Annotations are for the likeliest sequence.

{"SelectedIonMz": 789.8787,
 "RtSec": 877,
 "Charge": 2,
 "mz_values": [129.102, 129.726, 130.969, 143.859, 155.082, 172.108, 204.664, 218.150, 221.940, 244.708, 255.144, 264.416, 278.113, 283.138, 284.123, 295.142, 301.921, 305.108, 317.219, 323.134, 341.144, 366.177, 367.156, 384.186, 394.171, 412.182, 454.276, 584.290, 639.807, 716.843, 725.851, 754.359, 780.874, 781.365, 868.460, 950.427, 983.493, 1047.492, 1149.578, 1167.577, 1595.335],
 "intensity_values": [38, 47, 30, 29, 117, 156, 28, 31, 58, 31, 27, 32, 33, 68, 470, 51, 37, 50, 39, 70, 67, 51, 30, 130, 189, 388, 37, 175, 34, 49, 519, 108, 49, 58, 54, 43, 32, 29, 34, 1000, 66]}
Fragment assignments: 129.102 y1-H2O+; 155.082 GP internal; 218.150 y2+; 255.144 a4+; 283.138 b4+; 284.123 PGE internal; 317.219 y3+; 341.144 GPGE internal; 384.186 a5+; 394.171 b5-H2O+; 412.182 b5+; 454.276 y4+; 584.290 y11++; 639.807 y12-H2O++; 716.843 y14-H2O++; 725.851 y14++; 754.359 y15++; 780.874 prec-H2O++; 781.365 prec-NH3++; 868.460 y8+; 983.493 y9+; 1149.578 y11-H2O+; 1167.577 y11+
Candidates:
- AGPGEPSDATNQHVAK	confident
Mods: none
Formula: C65H103N21O25
Monoisotopic mass: 1577.7434 Da
Intensity explained: 81%
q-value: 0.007
Protein's organism: Psylliodes chrysocephalus
Neutral mass: 1577.743 Da
Order not shown by the fragments: P3-G4, P6-S7, A9-Q12, A15-K16

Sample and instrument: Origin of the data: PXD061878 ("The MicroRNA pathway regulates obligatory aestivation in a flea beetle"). Sampled organism(s): Psylliodes chrysocephalus. Recorded for this sample: material: whole body, adult females (pool of 4). Protein cleavage by trypsin. Instrument used: Q Exactive. Fragmentation used: HCD.